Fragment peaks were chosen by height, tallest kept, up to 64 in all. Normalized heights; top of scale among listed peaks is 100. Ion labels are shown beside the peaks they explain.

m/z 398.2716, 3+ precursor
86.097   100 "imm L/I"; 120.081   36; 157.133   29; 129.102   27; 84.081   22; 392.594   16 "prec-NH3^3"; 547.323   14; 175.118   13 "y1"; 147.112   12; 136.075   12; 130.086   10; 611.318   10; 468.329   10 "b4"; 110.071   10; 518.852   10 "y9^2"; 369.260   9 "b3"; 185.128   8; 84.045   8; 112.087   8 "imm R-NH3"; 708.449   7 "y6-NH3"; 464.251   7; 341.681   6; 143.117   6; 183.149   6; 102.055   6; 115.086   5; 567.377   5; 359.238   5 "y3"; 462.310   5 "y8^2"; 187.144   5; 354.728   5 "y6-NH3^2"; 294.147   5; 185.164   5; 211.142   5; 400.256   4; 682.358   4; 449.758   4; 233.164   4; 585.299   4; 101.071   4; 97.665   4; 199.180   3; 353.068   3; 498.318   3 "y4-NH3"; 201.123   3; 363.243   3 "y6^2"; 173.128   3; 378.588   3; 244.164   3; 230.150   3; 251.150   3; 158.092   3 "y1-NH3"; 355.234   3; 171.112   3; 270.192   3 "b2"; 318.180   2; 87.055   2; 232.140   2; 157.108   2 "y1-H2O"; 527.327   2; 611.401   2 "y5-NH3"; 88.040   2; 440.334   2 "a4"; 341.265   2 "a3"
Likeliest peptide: RLVVPLRLAR
Match confidence: 0.99
Chemical formula: C54H101N19O11; Precursor error: +0.1 ppm; Explained intensity: 39%; Cleavages seen: 6 of 9

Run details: Sample details: organism: Homo sapiens; material: dental calculus (archaeological). Proteolytic enzyme: trypsin. The mass spectrometer used was Q Exactive Plus, with HCD as the fragmentation method.